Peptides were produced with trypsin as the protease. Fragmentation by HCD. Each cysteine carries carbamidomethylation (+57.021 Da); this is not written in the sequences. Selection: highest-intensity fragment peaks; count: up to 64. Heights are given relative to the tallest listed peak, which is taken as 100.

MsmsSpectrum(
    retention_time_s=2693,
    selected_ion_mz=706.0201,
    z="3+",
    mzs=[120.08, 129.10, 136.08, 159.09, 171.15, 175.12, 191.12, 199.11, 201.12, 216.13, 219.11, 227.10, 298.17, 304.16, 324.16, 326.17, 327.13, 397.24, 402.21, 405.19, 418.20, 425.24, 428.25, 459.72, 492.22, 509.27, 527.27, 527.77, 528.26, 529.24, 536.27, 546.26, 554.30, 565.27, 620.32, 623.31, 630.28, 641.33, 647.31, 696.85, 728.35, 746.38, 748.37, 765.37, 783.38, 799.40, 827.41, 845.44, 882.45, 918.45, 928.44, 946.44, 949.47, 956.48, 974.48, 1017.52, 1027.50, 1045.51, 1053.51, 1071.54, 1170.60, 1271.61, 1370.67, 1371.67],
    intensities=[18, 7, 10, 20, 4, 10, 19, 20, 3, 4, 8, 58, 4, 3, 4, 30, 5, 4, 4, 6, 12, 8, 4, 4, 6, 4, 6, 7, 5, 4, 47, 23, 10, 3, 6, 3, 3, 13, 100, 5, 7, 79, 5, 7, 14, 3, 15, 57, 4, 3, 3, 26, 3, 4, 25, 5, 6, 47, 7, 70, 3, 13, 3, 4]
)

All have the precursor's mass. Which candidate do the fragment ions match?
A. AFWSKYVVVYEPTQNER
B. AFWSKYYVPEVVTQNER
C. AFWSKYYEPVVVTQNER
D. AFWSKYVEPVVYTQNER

Selected: B, AFWSKYYVPEVVTQNER. b and y ions matched to peaks: 13 for A, 22 for B, 18 for C and 13 for D.

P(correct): 0.99
Peak assignments:
ion	m/z
y5	647.31
y6	746.38
y9	1071.54
internal-PE	227.10
y7	845.44
b8	1045.51
y9(2+)	536.27
internal-VPE	326.17
b7	946.44
y8	974.48
y4	546.26
internal-PE-CO	199.11
W immonium	159.09
a2	191.12
F immonium	120.08
b6	783.38
b10	1271.61
y3	418.20
Y immonium	136.08
y1	175.12
internal-KYYV	554.30
internal-VPEV	425.24
b2	219.11
b6-H2O	765.37
y9-H2O(2+) isotope	527.77
b5	620.32
b3	405.19
y9-H2O(2+)	527.27
b4	492.22
b8-H2O	1027.50
internal-YY	327.13
a8	1017.52
y8-H2O	956.48
y5(2+)	324.16
y4-NH3	529.24
b11 isotope	1371.67
internal-VVTQ	428.25
internal-SK	216.13
internal-WSK	402.21
y15(2+)	949.47
internal-VT	201.12
a7	918.45
internal-WSKY	565.27
y10	1170.60
b11	1370.67
y2	304.16
y5-NH3	630.28